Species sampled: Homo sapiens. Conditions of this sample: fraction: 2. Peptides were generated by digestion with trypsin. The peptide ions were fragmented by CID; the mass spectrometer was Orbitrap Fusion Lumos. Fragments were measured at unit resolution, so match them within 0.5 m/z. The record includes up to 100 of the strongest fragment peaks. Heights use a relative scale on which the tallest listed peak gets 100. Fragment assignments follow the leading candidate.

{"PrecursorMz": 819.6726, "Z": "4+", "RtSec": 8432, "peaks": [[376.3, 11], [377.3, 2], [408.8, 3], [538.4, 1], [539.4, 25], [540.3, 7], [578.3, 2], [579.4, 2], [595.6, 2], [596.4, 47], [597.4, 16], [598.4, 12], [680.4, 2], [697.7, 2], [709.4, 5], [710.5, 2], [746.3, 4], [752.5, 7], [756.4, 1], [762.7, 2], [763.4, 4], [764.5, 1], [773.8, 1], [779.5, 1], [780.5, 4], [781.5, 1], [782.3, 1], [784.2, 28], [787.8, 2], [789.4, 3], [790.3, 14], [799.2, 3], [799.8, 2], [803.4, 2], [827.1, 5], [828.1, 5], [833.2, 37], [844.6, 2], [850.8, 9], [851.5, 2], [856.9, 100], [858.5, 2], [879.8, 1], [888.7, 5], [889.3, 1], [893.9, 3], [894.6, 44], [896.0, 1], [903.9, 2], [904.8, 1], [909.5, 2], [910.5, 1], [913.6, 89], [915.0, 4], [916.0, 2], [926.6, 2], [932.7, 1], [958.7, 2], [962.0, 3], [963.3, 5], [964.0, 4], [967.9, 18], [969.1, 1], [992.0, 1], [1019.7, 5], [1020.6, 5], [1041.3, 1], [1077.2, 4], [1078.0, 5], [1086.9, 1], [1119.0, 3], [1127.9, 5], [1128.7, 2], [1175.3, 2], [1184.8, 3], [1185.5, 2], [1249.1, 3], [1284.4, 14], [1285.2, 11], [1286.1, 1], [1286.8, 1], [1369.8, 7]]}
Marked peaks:
b15++ 913.6
y3 596.4
y2 539.4
y3 iso1 597.4
b22++ 1284.4
y1 376.3
y2 iso1 540.3
y4 709.4
b17++ 1019.7
y5 780.5
b18++ 1077.2
b5++ 408.8
y4 iso1 710.5
y5 iso1 781.5
Likeliest peptide: (tmt)-M(ox)RGPEPGPQPTMEGDVLDTLEALGYK(tmt)
Probability correct: 80%
Next best: (tmt)-MRGPEPGPQPTM(ox)EGDVLDTLEALGYK(tmt) (15%)
Localization is not certain.
Protein's organism: Homo sapiens